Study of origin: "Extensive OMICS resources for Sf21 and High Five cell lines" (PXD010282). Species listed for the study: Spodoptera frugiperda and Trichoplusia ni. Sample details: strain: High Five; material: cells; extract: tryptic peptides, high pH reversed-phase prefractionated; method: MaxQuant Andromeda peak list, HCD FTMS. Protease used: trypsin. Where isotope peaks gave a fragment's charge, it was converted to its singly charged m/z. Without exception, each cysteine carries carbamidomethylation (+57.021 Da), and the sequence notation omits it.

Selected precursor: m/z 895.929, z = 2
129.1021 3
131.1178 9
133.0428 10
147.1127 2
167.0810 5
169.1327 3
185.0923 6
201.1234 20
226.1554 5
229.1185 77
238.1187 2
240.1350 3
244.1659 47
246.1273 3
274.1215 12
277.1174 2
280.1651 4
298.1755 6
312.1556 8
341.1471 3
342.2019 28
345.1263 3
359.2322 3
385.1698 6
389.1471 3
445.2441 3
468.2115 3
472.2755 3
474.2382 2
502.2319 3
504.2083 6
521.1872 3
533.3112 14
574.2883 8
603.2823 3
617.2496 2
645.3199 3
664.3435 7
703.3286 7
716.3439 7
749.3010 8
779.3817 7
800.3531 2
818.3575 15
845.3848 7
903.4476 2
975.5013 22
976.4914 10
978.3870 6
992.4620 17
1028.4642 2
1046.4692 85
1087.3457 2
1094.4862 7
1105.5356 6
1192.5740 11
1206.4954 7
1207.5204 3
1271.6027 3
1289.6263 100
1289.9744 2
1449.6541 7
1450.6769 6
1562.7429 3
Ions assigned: 147.1127 [y1 +K], 244.1659 [y2 +P], 472.2755 [y4 +LD], 716.3439 [y6 +ED], 845.3848 [y7 +E], 992.4620 [y8 +F], 1105.5356 [y9 +L], 1192.5740 [y10 +S], 1289.6263 [y11 +P], 645.3199 [y11++], 1449.6541 [y12 +C], 1562.7429 [y13 +L], 229.1185 [b2 +VE], 342.2019 [b3 +L], 502.2319 [b4 +C], 129.1021 [y1-H2O], 226.1554 [y2-H2O], 1271.6027 [y11-H2O], 201.1234 [a2], 474.2382 [a4], 167.0810 [int. PS-H2O], 185.0923 [int. PS], 246.1273 [int. LC-CO], 274.1215 [int. LC], 277.1174 [int. FE], 280.1651 [int. PSL-H2O], 298.1755 [int. PSL], 445.2441 [int. PSLF], 521.1872 [int. FEED], 574.2883 [int. PSLFE], 703.3286 [int. PSLFEE], 133.0428 [imm. C(cam)]
Rank 1: VELCPSLFEEDLDPK, probability 99%
Chemical formula: C79H123N17O28S
Calculated monoisotopic mass: 1789.8444 Da
Matched intensity: 62%
Bonds covered: 11 of 14
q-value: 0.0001
From protein: Uncharacterized protein LOC113493066 (LOC113493066, A0A7E5VEI3)
Location: 34-48
Organism: Trichoplusia ni
Neutral mass: 1789.843 Da